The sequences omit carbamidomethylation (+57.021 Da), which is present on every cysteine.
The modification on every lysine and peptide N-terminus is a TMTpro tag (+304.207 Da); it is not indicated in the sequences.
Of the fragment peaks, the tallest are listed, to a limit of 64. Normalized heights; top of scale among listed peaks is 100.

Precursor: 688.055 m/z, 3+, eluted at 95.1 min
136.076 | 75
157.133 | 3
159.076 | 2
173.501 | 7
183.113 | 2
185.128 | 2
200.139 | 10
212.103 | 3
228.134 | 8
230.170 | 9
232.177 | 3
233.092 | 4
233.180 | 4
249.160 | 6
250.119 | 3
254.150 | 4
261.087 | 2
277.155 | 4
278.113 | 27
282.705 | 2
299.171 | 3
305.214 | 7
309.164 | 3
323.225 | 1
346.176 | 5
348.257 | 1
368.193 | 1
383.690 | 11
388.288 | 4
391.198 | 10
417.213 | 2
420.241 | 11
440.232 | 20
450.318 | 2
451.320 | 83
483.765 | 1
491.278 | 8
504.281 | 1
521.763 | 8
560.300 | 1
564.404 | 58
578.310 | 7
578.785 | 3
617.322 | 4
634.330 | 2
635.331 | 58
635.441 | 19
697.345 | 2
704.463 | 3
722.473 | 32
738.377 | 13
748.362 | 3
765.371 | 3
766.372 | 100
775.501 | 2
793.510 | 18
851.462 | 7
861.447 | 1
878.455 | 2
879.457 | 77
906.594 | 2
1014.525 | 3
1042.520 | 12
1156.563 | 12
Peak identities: imm(Y) = 136.076; int(LA-CO) = 157.133; int(AS) = 159.076; int(LA) = 185.128; int(NL-CO) = 200.139; int(NL) = 228.134; int(LY-CO) = 249.160; int(YN-CO) = 250.119; int(LY) = 277.155; int(YN) = 278.113; y2 2+ = 282.705; int(NLA) = 299.171; intact tag = 305.214; int(LYN) = 391.198; b1 = 420.241; y1 = 451.320; b2 = 491.278; int(LYNL) = 504.281; b3-H2O = 560.300; y2 = 564.404; b3 = 578.310; b4-H2O = 617.322; b4 = 635.331; y3 = 635.441; y4-H2O = 704.463; y4 = 722.473; a5 = 738.377; b5-H2O = 748.362; b5 = 766.372; y5-H2O = 775.501; y5 = 793.510; a6 = 851.462; b6-H2O = 861.447; b6 = 879.457; y6 = 906.594; a7 = 1014.525; b7 = 1042.520; b8 = 1156.563
Hits:
  DASGMLYNLASAIK - 99%
PTMs: only the fixed ones | Explained intensity: 86% | Observed mass: 2061.143 Da | Residues the ladder does not order: none

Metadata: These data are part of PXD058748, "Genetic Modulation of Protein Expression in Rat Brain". The biological material was derived from Rattus norvegicus. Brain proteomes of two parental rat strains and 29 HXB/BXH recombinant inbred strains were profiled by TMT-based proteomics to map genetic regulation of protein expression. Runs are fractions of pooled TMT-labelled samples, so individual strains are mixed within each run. Sample conditions: material: whole brain. Cleaved with trypsin. Fragment spectra were generated by HCD and measured on Orbitrap Fusion.